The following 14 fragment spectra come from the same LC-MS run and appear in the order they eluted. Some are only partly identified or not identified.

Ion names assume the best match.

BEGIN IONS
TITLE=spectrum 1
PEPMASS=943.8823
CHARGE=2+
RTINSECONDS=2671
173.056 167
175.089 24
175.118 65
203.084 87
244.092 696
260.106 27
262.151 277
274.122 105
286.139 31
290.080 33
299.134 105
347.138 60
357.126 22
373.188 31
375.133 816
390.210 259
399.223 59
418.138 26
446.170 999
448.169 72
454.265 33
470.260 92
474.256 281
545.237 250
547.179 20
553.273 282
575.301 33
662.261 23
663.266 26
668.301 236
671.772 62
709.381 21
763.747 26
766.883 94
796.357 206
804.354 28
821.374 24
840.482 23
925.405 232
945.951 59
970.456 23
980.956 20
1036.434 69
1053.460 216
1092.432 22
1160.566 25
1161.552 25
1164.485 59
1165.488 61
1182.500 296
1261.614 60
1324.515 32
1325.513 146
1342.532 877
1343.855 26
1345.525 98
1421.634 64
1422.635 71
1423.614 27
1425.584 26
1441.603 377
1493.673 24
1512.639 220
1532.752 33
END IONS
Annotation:
* 175.12 = y1+
* 262.15 = y2+
* 390.21 = y3+
* 553.27 = y4+
* 668.30 = y5+
* 796.36 = y6+
* 925.41 = y7+
* 1053.46 = y8+
* 1182.50 = y9+
* 1342.53 = y10+
* 671.77 = y10++
* 1441.60 = y11+
* 1512.64 = y12+
* 173.06 = b1+
* 244.09 = b2+
* 375.13 = b3+
* 446.17 = b4+
* 545.24 = b5+
* 1036.43 = y8-NH3+
* 1164.49 = y9-H2O+
* 1324.52 = y10-H2O+
* 1325.51 = y10-NH3+
* 357.13 = b3-H2O+
* 347.14 = a3+
* 175.09 = internal AM-CO
* 203.08 = internal AM
* 260.11 = internal VC[Carbamidomethyl]
* 274.12 = internal AMA
* 290.08 = internal C[Carbamidomethyl]E
* 373.19 = internal AMAV
* 418.14 = internal C[Carbamidomethyl]EQ
* 547.18 = internal C[Carbamidomethyl]EQE
* 1165.49 = y9-H2O+ iso1
Proposed peptide: [Carbamyl]-EAMAVC[Carbamidomethyl]EQEQDYQSR - 90%
Mods: carbamylation on the N-terminus and carbamidomethylation on C6
Elemental formula: C74H115N23O31S2
Monoisotopic mass: 1885.7571 Da
Matched intensity: 82%
Neutral mass: 1885.750 Da
Order not shown by the fragments: none

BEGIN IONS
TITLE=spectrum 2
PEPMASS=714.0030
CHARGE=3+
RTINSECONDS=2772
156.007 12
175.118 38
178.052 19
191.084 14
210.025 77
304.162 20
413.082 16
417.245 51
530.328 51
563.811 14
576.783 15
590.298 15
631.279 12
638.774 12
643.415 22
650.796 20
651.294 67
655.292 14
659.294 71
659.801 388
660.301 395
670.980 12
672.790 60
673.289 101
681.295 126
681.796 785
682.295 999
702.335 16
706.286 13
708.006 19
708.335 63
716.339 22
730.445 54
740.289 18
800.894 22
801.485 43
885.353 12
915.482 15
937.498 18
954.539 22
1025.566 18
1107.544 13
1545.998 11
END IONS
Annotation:
* 175.12 = y1+
* 304.16 = y2+
* 417.25 = y3+
* 530.33 = y4+
* 643.42 = y5+
* 730.45 = y6+
* 801.49 = y7+
* 954.54 = y8+
* 1025.57 = y9+
* 563.81 = y10++
* 885.35 = b7+
* 937.50 = y8-NH3+
* 740.29 = b13-H2O++
* 708.01 = precursor-H2O+++
* 708.34 = precursor-NH3+++
Proposed peptide: IDHEM[Oxidation]QDETAH[Oxidation]ASLLIER - 35%; else something unlisted - 65%
Neutral mass: 2138.987 Da

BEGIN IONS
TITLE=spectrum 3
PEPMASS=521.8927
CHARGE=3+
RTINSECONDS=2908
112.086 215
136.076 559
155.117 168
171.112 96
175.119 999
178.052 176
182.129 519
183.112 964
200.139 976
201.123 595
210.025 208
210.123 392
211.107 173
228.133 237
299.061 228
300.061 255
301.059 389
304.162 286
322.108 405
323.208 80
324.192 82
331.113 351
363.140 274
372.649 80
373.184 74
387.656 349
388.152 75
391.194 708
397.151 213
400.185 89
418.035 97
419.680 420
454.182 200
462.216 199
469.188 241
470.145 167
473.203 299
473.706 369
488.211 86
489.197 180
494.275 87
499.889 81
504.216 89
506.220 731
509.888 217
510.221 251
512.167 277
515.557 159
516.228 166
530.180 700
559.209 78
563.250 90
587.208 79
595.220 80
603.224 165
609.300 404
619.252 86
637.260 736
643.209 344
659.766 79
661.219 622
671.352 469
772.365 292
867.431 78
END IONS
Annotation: no ion series assigned
Proposed peptide: unidentified
Neutral mass: 1562.656 Da

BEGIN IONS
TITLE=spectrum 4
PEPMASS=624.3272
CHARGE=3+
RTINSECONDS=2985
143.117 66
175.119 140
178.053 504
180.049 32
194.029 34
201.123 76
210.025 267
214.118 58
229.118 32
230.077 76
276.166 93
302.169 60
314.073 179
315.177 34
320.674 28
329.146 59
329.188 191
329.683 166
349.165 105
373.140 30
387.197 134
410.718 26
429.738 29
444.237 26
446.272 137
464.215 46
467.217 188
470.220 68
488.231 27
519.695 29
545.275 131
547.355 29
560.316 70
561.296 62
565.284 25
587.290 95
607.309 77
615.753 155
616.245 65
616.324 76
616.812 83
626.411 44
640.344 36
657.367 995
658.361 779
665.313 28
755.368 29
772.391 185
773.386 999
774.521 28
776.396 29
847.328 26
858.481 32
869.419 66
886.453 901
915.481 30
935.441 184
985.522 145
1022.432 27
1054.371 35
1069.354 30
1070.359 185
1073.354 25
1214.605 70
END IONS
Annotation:
* 175.12 = y1+
* 276.17 = y2+
* 446.27 = y4+
* 560.32 = y5+
* 657.37 = y6+
* 329.19 = y6++
* 772.39 = y7+
* 607.31 = y11++
* 545.28 = b5+
* 658.36 = b6+
* 329.68 = b6++
* 773.39 = b7+
* 387.20 = b7++
* 1214.61 = b11+
* 640.34 = b6-H2O+
* 320.67 = b6-H2O++
* 755.37 = b7-H2O+
* 201.12 = internal LD-CO
* 214.12 = internal VN
* 229.12 = internal LD
* 230.08 = internal ND
* 329.15 = internal VND
Proposed peptide: MKE[Methyl]AALDIVNDPNGITR - 45%; else MK[Methyl]EAALDIVNDPNGITR - 40%; else something unlisted - 15%
These differ only in where the modification sits.
Neutral mass: 1869.960 Da

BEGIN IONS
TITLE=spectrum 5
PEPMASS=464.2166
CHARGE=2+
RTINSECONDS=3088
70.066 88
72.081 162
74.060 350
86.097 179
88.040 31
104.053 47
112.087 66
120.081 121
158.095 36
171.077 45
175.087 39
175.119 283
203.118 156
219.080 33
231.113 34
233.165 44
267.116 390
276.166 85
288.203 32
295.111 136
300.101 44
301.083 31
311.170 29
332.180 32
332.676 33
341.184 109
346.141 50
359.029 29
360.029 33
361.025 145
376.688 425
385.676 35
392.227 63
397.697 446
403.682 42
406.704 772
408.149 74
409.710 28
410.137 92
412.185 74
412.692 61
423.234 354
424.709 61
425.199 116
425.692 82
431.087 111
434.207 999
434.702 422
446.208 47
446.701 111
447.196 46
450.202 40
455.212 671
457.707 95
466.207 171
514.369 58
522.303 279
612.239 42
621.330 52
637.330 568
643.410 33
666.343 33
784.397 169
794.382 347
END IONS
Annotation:
* 175.12 = y1+
* 288.20 = y2+
* 514.37 = y4+
* 643.41 = y5+
* 158.10 = y1-NH3+
* 455.21 = precursor-H2O++
* 86.10 = imm(L/I)
* 104.05 = imm(M)
* 112.09 = imm(R-NH3)
Proposed peptide: DMEIILR plus a calcium ion in place of two protons (+37.947 Da), site not determined - 40%; else something unlisted - 60%
Neutral mass: 926.419 Da

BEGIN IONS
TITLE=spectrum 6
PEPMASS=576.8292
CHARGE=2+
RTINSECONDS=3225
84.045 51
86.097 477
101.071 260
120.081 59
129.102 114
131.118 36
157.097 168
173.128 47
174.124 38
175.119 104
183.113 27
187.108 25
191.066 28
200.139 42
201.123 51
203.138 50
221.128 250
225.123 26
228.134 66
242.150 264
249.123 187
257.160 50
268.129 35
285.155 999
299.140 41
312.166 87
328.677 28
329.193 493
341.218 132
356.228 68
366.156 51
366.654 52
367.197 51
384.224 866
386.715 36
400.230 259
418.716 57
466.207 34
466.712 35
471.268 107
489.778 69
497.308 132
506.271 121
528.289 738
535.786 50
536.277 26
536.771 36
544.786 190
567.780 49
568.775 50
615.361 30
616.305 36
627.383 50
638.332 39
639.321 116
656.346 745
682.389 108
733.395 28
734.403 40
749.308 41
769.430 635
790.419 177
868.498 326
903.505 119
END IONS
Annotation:
* 175.12 = y1+
* 329.19 = y3+
* 400.23 = y4+
* 471.27 = y5+
* 528.29 = y6+
* 656.35 = y7+
* 328.68 = y7++
* 769.43 = y8+
* 868.50 = y9+
* 157.10 = b1+
* 285.16 = b2+
* 384.22 = b3+
* 497.31 = b4+
* 682.39 = b6+
* 312.17 = y3-NH3+
* 639.32 = y7-NH3+
* 268.13 = b2-NH3+
* 367.20 = b3-NH3+
* 903.51 = b9-H2O+
* 129.10 = a1+
* 257.16 = a2+
* 356.23 = a3+
* 200.14 = internal QV-CO
* 228.13 = internal QV
* 242.15 = internal IQ
* 341.22 = internal QVI
* 84.05 = imm(Q-NH3)
* 86.10 = imm(L/I)
* 101.07 = imm(Q)
Proposed peptide: [Carbamyl]-LQVIQGAAPGR - 90%
Mods: carbamylation on the N-terminus
Elemental formula: C49H85N17O15
Monoisotopic mass: 1151.6411 Da
Matched intensity: 78%
Neutral mass: 1151.644 Da
Order not shown by the fragments: P9-G10

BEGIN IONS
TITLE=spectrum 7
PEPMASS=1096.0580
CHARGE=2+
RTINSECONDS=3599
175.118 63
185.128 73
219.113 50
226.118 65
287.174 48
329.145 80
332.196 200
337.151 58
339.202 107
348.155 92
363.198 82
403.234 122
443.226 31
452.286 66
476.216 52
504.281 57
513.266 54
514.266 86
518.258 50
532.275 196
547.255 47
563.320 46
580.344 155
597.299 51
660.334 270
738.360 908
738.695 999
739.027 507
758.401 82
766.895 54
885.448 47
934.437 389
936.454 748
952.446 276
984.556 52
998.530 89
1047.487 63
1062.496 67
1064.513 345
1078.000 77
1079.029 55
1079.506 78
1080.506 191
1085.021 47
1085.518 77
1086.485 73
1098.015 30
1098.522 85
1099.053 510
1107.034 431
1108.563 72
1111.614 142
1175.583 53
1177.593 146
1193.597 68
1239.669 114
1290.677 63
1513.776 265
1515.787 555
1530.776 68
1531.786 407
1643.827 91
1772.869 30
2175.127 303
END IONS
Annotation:
* 175.12 = y1+
* 1064.51 = y9+
* 1047.49 = y9-NH3+
* 1108.56 = b9-H2O+
* 885.45 = b15-NH3++
Proposed peptide: DGRRVWVAWSNQAIFNDR at M+1 - 30%; else QAEALLEEEIAAFDLWWR at M+1 - 15%; else something unlisted - 55%
Different peptides fit this precursor.
Neutral mass: 2190.101 Da (M+1 peak)

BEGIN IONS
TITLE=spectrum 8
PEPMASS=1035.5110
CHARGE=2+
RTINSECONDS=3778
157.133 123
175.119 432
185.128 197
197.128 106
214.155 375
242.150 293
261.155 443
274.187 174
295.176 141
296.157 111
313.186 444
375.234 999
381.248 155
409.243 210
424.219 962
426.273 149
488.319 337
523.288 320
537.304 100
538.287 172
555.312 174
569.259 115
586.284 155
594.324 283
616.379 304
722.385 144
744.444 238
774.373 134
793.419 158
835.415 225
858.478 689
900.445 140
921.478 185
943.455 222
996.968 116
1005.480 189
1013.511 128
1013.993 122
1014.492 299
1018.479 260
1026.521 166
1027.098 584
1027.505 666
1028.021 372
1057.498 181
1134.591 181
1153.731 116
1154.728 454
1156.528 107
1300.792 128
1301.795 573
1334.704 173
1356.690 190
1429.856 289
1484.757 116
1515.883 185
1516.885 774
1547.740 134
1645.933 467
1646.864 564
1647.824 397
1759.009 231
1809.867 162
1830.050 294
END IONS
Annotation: no ion series assigned
Proposed peptide: not identified
Neutral mass: 2069.007 Da

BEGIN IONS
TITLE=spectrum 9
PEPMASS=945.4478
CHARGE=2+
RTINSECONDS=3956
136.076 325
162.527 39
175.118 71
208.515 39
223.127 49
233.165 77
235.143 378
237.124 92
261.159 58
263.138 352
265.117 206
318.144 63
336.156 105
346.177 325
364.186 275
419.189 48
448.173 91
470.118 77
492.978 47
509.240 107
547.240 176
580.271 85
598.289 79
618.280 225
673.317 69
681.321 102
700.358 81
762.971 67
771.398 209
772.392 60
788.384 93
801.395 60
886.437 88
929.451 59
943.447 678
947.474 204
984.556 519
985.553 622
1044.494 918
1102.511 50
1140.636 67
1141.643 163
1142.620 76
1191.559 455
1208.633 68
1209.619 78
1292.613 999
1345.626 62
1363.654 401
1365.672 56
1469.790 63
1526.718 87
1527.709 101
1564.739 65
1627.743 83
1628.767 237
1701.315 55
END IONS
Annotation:
* 175.12 = y1+
* 419.19 = y3+
* 700.36 = y6+
* 771.40 = y7+
* 886.44 = y8+
* 943.45 = y9+
* 1044.49 = y10+
* 1191.56 = y11+
* 1292.61 = y12+
* 1363.65 = y13+
* 1526.72 = y14+
* 1627.74 = y15+
* 263.14 = b2+
* 364.19 = b3+
* 598.29 = b5+
* 1345.63 = y13-H2O+
* 673.32 = y13-H2O++
* 346.18 = b3-H2O+
* 509.24 = b4-H2O+
* 580.27 = b5-H2O+
* 681.32 = b6-H2O+
* 929.45 = b8-H2O+
* 235.14 = a2+
* 237.12 = internal TY-CO
* 265.12 = internal TY
* 318.14 = internal TYA-H2O
* 336.16 = internal TYA
* 136.08 = imm(Y)
* 1527.71 = y14+ iso1
Proposed peptide: YVTYATFTGDAS[Dehydrated]VLEDR - 70%; else YVTYATFTGDASVLED[Dehydrated]R - 15%; else something unlisted - 15%
These differ only in where the modification sits.
Neutral mass: 1888.881 Da

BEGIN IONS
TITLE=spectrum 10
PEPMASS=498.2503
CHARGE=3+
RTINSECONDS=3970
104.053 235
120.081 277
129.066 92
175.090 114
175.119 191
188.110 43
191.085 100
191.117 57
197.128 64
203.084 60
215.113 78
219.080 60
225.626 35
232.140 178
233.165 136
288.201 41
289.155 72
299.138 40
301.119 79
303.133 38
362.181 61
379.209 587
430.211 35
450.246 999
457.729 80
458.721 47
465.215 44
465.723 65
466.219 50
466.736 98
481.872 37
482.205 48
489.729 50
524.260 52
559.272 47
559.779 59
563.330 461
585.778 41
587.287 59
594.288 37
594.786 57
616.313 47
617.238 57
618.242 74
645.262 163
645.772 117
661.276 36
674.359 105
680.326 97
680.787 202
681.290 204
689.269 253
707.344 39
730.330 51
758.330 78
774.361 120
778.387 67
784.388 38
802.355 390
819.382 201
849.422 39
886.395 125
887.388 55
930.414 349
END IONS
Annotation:
* 175.12 = y1+
* 232.14 = y2+
* 379.21 = y3+
* 450.25 = y4+
* 225.63 = y4++
* 563.33 = y5+
* 689.27 = b6+
* 802.36 = b7+
* 930.41 = b8+
* 215.11 = y2-NH3+
* 362.18 = y3-NH3+
* 674.36 = y6-NH3+
* 233.17 = a2+
* 661.28 = a6+
* 774.36 = a7+
* 120.08 = imm(F)
Proposed peptide: FLSSTELQIAFGR and an aluminium ion in place of three protons (+23.958 Da), position not fixed by the fragments - 90%
Neutral mass: 1491.729 Da

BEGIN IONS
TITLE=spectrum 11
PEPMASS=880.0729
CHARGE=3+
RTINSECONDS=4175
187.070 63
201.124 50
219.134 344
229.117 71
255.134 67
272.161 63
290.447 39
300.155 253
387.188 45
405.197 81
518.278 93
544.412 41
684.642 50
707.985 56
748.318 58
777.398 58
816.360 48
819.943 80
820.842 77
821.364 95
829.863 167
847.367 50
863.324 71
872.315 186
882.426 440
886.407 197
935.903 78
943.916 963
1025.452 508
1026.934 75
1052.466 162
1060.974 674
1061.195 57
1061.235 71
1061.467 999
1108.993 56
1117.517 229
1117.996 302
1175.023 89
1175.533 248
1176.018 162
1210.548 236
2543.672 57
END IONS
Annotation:
* 219.13 = y2+
* 405.20 = y4+
* 518.28 = y5+
* 748.32 = b15++
* 829.86 = b16++
* 886.41 = b17++
* 943.92 = b18++
* 1025.45 = b19++
* 1060.97 = b20++
* 1117.52 = b21++
* 1175.02 = b22++
* 1210.55 = b23++
* 201.12 = y2-H2O+
* 272.16 = y3-H2O+
* 387.19 = y4-H2O+
* 820.84 = b16-H2O++
* 821.36 = b16-NH3++
* 1052.47 = b20-NH3++
* 1108.99 = b21-NH3++
* 187.07 = internal DA
* 229.12 = internal LD
* 300.16 = internal AIN[Deamidated]
* 1061.47 = b20++ iso1
Proposed peptide: ANHGLSGDARDEANSYLDYAIN[Deamidated]ALS - 90%
Mods: deamidation on N22
Elemental formula: C111H168N32O43
Monoisotopic mass: 2637.1943 Da
Matched intensity: 71%
Neutral mass: 2637.197 Da
Order not shown by the fragments: A1-S15, L24-S25

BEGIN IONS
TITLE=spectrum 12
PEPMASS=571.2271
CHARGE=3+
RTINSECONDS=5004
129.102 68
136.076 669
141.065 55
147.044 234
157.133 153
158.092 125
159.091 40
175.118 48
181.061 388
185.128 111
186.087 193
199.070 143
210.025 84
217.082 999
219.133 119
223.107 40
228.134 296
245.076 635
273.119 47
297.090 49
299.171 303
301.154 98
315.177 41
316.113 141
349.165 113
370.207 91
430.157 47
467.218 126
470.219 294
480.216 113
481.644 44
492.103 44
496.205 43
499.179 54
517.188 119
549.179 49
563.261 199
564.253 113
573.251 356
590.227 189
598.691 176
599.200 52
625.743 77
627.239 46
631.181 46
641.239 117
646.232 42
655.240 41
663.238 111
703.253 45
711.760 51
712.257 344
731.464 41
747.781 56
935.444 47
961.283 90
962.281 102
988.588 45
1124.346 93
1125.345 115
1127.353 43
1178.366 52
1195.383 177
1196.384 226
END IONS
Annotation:
* 219.13 = y2+
* 245.08 = b2+
* 316.11 = b3+
* 430.16 = b4+
* 517.19 = b5+
* 961.28 = b8+
* 1124.35 = b9+
* 1195.38 = b10+
* 499.18 = b5-H2O+
* 217.08 = a2+
* 273.12 = internal ANS
* 299.17 = internal AIN
* 370.21 = internal AINA
* 136.08 = imm(Y)
* 962.28 = b8+ iso1
* 1125.35 = b9+ iso1
* 1196.38 = b10+ iso1
Proposed peptide: DEANSYLDYAINALS with an iron(III) ion in place of three protons (+52.911 Da) (unlocalised) - 90%
Neutral mass: 1710.659 Da

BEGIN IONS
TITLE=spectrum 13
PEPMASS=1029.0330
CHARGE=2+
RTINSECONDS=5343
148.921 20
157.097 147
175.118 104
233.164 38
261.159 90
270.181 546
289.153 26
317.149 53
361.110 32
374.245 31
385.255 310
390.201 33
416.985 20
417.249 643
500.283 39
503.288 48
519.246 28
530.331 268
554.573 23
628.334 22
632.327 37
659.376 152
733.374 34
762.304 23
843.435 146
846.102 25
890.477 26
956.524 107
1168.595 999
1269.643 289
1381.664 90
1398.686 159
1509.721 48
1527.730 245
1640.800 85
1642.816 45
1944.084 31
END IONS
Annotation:
* 175.12 = y1+
* 385.26 = y3+
* 500.28 = y4+
* 628.33 = y5+
* 843.44 = y7+
* 956.52 = y8+
* 1168.60 = y10+
* 1269.64 = y11+
* 1398.69 = y12+
* 1527.73 = y13+
* 1640.80 = y14+
* 157.10 = b1+
* 270.18 = b2+
* 417.25 = b3+
* 530.33 = b4+
* 659.38 = b5+
* 1381.66 = y12-NH3+
* 1509.72 = y13-H2O+
* 233.16 = internal LF-CO
* 261.16 = internal LF
* 374.25 = internal LFL
* 390.20 = internal FLE
* 503.29 = internal LFLE
* 519.25 = internal FLEE
Proposed peptide: [Carbamyl]-ILFLEETPDLSQQDPIR - 90%
Mods: carbamylation on the N-terminus
Elemental formula: C91H145N23O31
Monoisotopic mass: 2056.0477 Da
Matched intensity: 92%
Neutral mass: 2056.051 Da
Order not shown by the fragments: P8-D9, S11-Q12, P15-I16

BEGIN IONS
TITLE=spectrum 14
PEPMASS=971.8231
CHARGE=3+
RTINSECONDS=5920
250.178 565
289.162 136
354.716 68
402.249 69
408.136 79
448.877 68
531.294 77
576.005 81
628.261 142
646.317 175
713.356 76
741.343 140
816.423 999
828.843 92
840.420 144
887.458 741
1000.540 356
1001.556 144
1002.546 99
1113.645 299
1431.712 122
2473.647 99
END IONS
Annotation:
* 289.16 = y2+
* 402.25 = y3+
* 531.29 = y4+
* 646.32 = y5+
* 816.42 = y7+
* 887.46 = y8+
* 1000.54 = y9+
* 1113.65 = y10+
* 628.26 = b5+
* 741.34 = b6+
* 840.42 = b7+
* 713.36 = a6+
Proposed peptide: IVTYC[Trioxidation]LVAGGTGPLDEYLIAGIDEINR - 35%; else something unlisted - 65%
Neutral mass: 2912.447 Da

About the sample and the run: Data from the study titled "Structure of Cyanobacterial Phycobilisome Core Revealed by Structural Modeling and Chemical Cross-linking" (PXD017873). Sample source (organism): Synechocystis sp. PCC 6803 substr. GT-S. Protein digestion was performed with trypsin. Instrument for these spectra: Q Exactive HF.